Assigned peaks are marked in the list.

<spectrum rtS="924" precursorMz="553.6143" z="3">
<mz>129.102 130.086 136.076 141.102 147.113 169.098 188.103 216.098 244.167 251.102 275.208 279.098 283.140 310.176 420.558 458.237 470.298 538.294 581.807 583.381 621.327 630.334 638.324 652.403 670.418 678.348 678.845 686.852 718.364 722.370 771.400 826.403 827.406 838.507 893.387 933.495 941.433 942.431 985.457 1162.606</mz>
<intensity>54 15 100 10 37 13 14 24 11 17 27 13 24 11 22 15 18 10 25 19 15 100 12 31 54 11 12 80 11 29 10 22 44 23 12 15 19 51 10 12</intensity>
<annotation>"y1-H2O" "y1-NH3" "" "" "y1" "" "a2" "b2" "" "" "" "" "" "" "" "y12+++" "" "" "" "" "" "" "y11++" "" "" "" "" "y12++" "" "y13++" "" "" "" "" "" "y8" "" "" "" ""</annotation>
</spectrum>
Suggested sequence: NTAPDNIDKEEITAK
Chance of being right: 90%
Molecular formula: C69H115N19O28; Theoretical neutral mass: 1657.8159 Da; Intensity explained: 28%; Backbone bonds with an ion: 5 of 14; Protein's organism: Cellulophaga lytica; Observed mass: 1657.821 Da; Order not fixed by the main ion series: N1-T2, D5-I7, D8-A14

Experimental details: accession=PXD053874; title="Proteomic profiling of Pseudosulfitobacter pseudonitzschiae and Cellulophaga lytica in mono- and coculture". Organisms in this study: Cellulophaga lytica and Pseudosulfitobacter pseudonitzschiae. Sample conditions: material: cells from agar colonies; medium: RMAR agar (1.2% agar). Enzymatic digestion was performed using trypsin. For these measurements the instrument was Orbitrap Exploris 480 and fragmentation was done by HCD.